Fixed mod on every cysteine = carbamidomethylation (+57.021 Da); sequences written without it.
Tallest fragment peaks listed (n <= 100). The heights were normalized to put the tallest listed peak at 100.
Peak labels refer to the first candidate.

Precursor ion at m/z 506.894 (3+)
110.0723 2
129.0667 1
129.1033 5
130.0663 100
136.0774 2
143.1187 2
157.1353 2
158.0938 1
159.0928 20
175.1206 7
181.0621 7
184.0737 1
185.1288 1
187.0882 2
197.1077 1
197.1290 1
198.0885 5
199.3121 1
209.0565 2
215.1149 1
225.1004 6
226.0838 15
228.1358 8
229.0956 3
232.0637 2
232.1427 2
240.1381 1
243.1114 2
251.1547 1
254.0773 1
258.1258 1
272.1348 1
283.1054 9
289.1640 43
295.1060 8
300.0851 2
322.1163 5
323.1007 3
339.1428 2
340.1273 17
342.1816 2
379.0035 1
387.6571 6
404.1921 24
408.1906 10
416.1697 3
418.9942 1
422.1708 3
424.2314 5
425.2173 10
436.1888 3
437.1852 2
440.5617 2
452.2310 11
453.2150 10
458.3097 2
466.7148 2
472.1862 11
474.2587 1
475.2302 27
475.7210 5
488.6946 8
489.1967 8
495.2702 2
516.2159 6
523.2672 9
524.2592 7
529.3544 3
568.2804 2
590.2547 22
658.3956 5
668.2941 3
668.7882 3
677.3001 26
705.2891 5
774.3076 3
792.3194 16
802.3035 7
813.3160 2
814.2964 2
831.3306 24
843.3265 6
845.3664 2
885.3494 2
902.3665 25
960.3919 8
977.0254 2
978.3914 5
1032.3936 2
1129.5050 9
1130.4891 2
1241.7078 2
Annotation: 175.12 -> y1 +R, 232.14 -> y2 +G, 289.16 -> y3 +G, 404.19 -> y4 +D, 475.23 -> y5 +A, 590.25 -> y6 +D, 705.29 -> y7 +D, 792.32 -> y8 +S, 978.39 -> y9 +W, 243.11 -> b2 +QN, 158.09 -> y1-NH3, 774.31 -> y8-H2O, 387.66 -> y8-H2O 2+, 960.39 -> y9-H2O, 516.22 -> y10-H2O 2+, 225.10 -> b2-H2O, 226.08 -> b2-NH3, 283.11 -> b3-NH3, 339.14 -> b4-H2O, 340.13 -> b4-NH3, 452.23 -> b5-H2O, 453.22 -> b5-NH3, 523.27 -> b6-H2O, 215.11 -> a2, 272.13 -> a3, 157.14 -> int(LA-CO), 185.13 -> int(LA), 228.14 -> int(GGL), 229.10 -> int(NGG), 258.13 -> int(AW), 342.18 -> int(NGGL), 159.09 -> W immonium
Match: QNGGLAWSDDADGGR, probability 99%
Protein match: AT-rich interactive domain-containing protein 3B (ARID3B, Q8IVW6); Position in protein: 184-198; Precursor neutral mass: 1517.660 Da; Stretches of unproven order: Q1-N2, G3-A6

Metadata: The biological material was derived from Homo sapiens. Protein digestion was performed with trypsin. Peptide fragmentation: HCD.